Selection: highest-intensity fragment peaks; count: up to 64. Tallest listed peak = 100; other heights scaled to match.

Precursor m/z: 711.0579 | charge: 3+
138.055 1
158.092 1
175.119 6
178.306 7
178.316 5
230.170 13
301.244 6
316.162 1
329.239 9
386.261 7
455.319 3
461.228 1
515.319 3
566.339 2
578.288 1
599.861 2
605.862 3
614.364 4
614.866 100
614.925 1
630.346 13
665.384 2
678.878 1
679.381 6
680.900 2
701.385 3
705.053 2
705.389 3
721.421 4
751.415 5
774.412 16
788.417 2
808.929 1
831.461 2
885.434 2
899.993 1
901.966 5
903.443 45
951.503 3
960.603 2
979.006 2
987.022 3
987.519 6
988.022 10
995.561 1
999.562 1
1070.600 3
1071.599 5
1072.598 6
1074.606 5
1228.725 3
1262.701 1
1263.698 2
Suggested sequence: (tmt)-VWDASDPK(tmt)PVSASSAR - 0.99
PTMs: a TMT 6/10/11-plex tag on the N-terminus and a TMT 6/10/11-plex tag on K8 | Chemical formula: C88[13C]8H153N23[15N]2O29 | Theoretical neutral mass: 2130.1475 Da | Precursor mass error: +2.0 ppm | Cleavages seen: 11 of 15
Fragment annotation: 175.12 -> y1, 578.29 -> y6, 774.41 -> y8, 566.34 -> y9 2+, 1228.73 -> y10, 614.87 -> y10 2+, 751.42 -> y13 2+, 808.93 -> y14 2+, 901.97 -> y15 2+, 329.24 -> b1, 515.32 -> b2, 630.35 -> b3, 701.39 -> b4, 788.42 -> b5, 903.44 -> b6, 679.38 -> b8 2+, 899.99 -> b13 2+, 158.09 -> y1-NH3, 316.16 -> y3-NH3, 605.86 -> y10-H2O 2+, 885.43 -> b6-H2O, 301.24 -> a1, 705.05 -> p-H2O 3+, 705.39 -> p-NH3 3+, 455.32 -> internal PK(tmt), 230.17 -> whole tag

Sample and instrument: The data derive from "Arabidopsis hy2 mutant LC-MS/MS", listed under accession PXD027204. The specimen is from Arabidopsis thaliana. The sample: strain: Col-4; material: seedlings; genotype: wild type; medium: half-strength Murashige and Skoog, 1% sucrose, agar; fraction: 5. Enzyme used for proteolysis: trypsin. The instrument in this experiment was Orbitrap Fusion Lumos; ions were fragmented by HCD.